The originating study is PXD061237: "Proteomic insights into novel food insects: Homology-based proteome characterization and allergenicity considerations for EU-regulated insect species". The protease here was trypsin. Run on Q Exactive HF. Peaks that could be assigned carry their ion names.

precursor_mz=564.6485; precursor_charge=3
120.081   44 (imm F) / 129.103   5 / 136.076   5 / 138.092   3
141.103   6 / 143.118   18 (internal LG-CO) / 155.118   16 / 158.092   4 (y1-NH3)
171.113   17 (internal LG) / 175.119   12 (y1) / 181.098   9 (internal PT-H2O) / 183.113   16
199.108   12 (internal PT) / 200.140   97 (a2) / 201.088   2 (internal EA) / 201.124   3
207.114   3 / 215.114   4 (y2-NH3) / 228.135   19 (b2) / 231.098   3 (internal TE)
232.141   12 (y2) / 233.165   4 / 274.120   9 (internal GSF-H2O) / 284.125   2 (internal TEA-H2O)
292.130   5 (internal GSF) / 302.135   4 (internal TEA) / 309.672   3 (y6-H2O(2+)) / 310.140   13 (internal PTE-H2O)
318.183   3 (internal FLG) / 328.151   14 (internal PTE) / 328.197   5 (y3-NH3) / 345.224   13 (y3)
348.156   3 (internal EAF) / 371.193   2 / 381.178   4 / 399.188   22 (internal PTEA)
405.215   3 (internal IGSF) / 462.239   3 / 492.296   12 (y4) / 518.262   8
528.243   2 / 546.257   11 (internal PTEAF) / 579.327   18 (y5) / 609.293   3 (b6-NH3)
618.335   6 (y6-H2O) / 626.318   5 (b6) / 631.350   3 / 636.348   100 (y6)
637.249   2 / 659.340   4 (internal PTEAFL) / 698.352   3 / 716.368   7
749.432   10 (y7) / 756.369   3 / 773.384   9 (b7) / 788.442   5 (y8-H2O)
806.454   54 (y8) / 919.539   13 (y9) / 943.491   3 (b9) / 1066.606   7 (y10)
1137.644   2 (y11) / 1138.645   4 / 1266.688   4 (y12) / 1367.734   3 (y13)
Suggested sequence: NLPTEAFLGIGSFIGR (0.99)
Explained intensity: 86%
From protein: Apolipophorins (Q9U943)
Protein positions: 417-432
Order not shown by the fragments: N1-L2